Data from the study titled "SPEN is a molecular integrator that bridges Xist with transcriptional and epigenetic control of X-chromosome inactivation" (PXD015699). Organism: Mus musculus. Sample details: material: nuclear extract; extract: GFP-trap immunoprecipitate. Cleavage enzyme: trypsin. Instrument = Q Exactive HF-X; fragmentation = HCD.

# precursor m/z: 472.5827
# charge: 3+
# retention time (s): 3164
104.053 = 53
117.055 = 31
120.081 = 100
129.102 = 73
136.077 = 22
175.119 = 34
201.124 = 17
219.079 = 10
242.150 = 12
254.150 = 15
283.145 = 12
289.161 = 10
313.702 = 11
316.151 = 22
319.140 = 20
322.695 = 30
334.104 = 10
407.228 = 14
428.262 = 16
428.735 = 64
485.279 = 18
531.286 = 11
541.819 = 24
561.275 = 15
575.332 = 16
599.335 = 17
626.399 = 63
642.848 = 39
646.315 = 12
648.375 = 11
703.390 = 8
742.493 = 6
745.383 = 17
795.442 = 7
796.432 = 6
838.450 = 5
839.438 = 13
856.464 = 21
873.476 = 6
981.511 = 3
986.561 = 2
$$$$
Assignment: MSDLIPDEALRR
Estimated confidence: high
PTMs: none
Calculated mass: 1414.7238 Da
Bond coverage: 7 of 11
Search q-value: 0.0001
Source protein: E3 SUMO-protein ligase NSE2 (Nsmce2, Q91VT1)
Location: 222-233
Neutral mass: 1414.726 Da
Order not fixed by the main ion series: P6-D7, E8-R11
Interpreted peaks: 104.053 imm M, 175.119 y1, 219.079 b2, 316.151 internal SDL, 322.695 y5^2+, 334.104 b3, 428.735 y7^2+, 485.279 y8^2+, 541.819 y9^2+, 599.335 y10^2+, 642.848 y11^2+, 838.450 y7-18, 839.438 y7-17, 856.464 y7